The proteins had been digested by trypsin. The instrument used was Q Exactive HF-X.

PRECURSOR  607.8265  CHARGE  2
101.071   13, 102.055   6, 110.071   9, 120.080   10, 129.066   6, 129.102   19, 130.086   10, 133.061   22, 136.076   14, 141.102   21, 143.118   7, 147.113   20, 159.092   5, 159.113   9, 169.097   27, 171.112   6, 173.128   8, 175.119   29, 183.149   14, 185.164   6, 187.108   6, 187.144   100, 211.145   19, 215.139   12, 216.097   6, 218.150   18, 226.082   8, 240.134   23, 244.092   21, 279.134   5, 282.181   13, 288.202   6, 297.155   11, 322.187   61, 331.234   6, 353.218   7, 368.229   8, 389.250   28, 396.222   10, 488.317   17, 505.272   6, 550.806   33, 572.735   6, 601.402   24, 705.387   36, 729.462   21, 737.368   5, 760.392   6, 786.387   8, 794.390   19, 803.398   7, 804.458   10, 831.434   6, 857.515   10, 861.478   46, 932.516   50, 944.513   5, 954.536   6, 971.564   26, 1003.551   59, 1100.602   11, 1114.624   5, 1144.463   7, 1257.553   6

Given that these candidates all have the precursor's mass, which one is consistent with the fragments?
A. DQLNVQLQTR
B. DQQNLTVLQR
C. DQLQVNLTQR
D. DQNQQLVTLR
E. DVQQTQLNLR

D. The matched b and y ions number 3 for A, 4 for B, 3 for C, 9 for D and 2 for E.

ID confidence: 0.99
Matched peaks: 175.119 -> y1 +R | 288.202 -> y2 +L | 389.250 -> y3 +T | 488.317 -> y4 +V | 601.402 -> y5 +L | 729.462 -> y6 +Q | 857.515 -> y7 +Q | 971.564 -> y8 +N | 244.092 -> b2 +DQ | 954.536 -> y8-17 | 226.082 -> b2-18 | 216.097 -> a2 | 101.071 -> Q immonium
Probably co-isolated: LPAAGVSLQTTR, 2+, precursor 607.35. Ions: 211.145 -> b2 | 282.181 -> b3 | 353.218 -> b4 | 505.272 -> y4 | 705.387 -> y6 | 804.458 -> y7 | 861.478 -> y8 | 932.516 -> y9 | 1003.551 -> y10 | 1100.602 -> y11